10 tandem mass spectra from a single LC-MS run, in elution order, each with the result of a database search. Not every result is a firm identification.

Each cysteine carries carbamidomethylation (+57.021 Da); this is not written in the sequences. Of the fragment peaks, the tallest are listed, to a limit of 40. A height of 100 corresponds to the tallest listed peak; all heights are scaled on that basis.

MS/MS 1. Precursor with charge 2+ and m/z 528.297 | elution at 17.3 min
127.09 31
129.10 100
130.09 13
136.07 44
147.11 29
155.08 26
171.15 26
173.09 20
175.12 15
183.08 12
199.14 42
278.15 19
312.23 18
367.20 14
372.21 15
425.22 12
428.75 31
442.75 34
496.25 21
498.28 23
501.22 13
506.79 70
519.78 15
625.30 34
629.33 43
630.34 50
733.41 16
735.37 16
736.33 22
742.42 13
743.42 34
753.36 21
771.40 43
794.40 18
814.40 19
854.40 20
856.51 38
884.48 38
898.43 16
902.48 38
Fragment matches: -
Possible peptides: unassigned

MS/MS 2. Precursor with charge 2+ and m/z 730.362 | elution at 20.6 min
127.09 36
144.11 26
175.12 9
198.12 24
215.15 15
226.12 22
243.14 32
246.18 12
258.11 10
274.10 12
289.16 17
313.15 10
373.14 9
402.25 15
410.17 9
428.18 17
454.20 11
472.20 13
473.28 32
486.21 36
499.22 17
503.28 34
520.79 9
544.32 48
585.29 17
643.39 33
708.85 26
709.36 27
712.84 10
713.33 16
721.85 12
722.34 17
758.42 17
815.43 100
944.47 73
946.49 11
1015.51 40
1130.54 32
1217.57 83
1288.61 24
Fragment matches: y1 175.12, y2 289.16, y3 402.25, y4 473.28, y5 544.32, y6 643.39, y7 758.42, y8 815.43, y9 944.47, y10 1015.51, y11 1130.54, y12 1217.57, y13 1288.61, b2 243.14, b2-NH3 226.12, b3-NH3 313.15, b4-NH3 428.18, b5-NH3 499.22, a1 144.11, a2 215.15, precursor-NH3^2 721.85, AEG internal 258.11, ASD internal 274.10, DAEG internal 373.14
Possible peptides:
* K[Carbamyl]ASDAEGDVAALNR - 0.60
* [Carbamyl]-KASDAEGDVAALNR - 0.25
The site of the modification is ambiguous.

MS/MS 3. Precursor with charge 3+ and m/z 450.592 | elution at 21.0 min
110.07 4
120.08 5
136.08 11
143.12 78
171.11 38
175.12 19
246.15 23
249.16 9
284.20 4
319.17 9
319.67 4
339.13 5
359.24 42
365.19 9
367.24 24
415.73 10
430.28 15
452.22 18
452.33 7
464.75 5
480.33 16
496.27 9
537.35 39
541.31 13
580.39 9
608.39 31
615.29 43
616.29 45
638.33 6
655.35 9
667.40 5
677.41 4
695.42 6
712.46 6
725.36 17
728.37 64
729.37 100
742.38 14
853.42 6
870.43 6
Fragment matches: y1 175.12, y2 246.15, y3 359.24, y4 430.28, y6 655.35, y7 742.38, b3 367.24, b4 480.33, b5 537.35, b6 608.39, b10^2 496.27, y5-NH3 541.31, y6-NH3^2 319.67, y7-NH3 725.36, b7-H2O 677.41, a6 580.39, LLG internal 284.20
Possible peptides:
* RPLLGASN[Ammonia-loss]QALAR - 0.40
* RPLLGASNQ[Ammonia-loss]ALAR - 0.35
The site of the modification is ambiguous.

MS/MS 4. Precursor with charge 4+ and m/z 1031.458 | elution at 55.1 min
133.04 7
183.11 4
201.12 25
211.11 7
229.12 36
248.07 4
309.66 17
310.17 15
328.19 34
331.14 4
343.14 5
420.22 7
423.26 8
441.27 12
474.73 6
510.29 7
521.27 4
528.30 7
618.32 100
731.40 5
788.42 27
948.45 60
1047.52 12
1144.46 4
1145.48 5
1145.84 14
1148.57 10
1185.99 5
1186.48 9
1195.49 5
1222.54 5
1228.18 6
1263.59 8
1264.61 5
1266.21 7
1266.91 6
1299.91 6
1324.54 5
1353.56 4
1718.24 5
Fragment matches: y4 420.22, y5 521.27, y6 618.32, y6^2 309.66, y7 731.40, y8 788.42, y9 948.45, y9^2 474.73, y10 1047.52, y11 1148.57, y12 1263.59, y31^2 1718.24, y31^3 1145.84, y33^3 1228.18, b2 229.12, b3 328.19, b4 441.27, b5 528.30, b22^2 1222.54, y21-NH3^2 1195.49, b2-H2O 211.11, b3-H2O 310.17, b4-H2O 423.26, b5-H2O 510.29, a2 201.12, SC internal 248.07, CGL internal 331.14, imm(C(cam)) 133.04
Possible peptides:
* EVVLSCPN[Deamidated]GGSLTHTYTHIESCQCQDTVCGLPTGTSR - 0.70

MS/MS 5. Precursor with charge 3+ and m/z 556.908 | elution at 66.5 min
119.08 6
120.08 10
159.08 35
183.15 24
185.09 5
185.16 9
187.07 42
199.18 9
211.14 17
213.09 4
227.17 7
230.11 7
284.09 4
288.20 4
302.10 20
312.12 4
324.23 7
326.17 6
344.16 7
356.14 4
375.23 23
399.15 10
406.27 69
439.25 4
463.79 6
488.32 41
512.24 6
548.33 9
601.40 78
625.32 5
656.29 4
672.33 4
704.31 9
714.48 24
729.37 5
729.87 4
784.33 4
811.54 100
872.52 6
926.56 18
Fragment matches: y13^2 704.31, y14^2 784.33, imm(F) 120.08
Possible peptides:
* TCGFDFTGAVEDISK + a sodium ion in place of a proton (+21.982 Da) (site open) - 0.35

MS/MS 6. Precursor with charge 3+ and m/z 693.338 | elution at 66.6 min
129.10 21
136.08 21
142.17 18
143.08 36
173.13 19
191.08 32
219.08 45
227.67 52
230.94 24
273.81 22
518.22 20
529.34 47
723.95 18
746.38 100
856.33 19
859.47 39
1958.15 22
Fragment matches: y5 529.34, y7 746.38, y8 859.47, b2 219.08, b5 518.22, y1-H2O 129.10, a2 191.08
Possible peptides:
* SMEAVSVICNQLGCPTAIK - 0.90

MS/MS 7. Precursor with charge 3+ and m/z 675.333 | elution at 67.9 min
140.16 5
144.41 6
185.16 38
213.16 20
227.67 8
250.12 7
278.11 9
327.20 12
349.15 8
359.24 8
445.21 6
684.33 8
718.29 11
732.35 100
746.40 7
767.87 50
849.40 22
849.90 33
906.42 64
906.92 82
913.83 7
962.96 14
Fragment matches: y3 359.24, y6 746.40, y13^2 732.35, y14^2 767.87, y15^2 849.40, y16^2 906.42, y17^2 962.96, b2 213.16, b3 327.20, a2 185.16, NY-CO internal 250.12, NY internal 278.11, NYA internal 349.15, y15^2 13C 849.90, y16^2 13C 906.92
Possible peptides:
* VLNYAPGPLDTDMQQLAR and a sodium ion in place of a proton (+21.982 Da), position not fixed by the fragments - 0.40

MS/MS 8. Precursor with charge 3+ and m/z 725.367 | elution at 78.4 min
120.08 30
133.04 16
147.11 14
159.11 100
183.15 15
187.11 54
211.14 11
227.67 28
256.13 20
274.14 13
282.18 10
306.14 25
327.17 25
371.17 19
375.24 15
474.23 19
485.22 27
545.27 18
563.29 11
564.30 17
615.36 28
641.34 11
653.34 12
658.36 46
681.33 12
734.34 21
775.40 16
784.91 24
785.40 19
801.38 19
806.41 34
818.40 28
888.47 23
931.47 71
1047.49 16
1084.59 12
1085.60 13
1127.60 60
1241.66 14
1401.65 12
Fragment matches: y1 147.11, y3 375.24, y5 658.36, y6 818.40, y7 931.47, y9 1127.60, y9^2 564.30, y10 1241.66, y11 1401.65, y13^2 806.41, b2 187.11, b3 274.14, b6 563.29, b10 1047.49, y5-NH3 641.34, y6-NH3 801.38, b3-H2O 256.13, b4-H2O 327.17, b5-H2O 474.23, b6-H2O 545.27, a2 159.11, PI-CO internal 183.15, PI internal 211.14, SAF internal 306.14, PIC internal 371.17, PICN internal 485.22, imm(F) 120.08, imm(C(cam)) 133.04
Possible peptides:
* SVSAFAPICNPVLCPWGK[Carbamyl]K - 0.90

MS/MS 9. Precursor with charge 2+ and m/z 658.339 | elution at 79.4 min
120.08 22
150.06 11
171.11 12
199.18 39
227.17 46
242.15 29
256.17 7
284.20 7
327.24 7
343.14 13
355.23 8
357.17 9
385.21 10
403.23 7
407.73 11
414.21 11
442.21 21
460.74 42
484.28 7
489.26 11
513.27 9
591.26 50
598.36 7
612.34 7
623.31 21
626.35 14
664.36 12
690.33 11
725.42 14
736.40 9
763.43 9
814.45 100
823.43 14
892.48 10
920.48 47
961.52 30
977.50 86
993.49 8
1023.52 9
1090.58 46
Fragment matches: y1 150.06, y6 591.26, y7 690.33, b2 242.15, b3 357.17, b5 513.27, b6 626.35, b7 725.42, a6 598.36
Possible peptides:
* IQDVGLVPMGGVM - 0.99

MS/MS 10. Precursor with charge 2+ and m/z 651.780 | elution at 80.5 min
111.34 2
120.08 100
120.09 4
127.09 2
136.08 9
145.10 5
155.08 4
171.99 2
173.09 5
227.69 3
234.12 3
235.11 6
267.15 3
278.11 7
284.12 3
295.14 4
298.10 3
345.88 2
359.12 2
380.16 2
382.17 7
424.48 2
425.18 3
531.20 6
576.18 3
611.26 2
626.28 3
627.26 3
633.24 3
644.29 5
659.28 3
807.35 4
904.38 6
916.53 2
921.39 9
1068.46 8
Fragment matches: -
Possible peptides: none found

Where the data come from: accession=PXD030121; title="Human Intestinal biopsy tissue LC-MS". The biological material was derived from Homo sapiens. Recorded for this sample: material: colon biopsy tissue; clinical group: severe ulcerative colitis; treatment: none (no infliximab history). The sample was digested using trypsin. Instrument: Orbitrap Exploris 480 (fragmentation by HCD).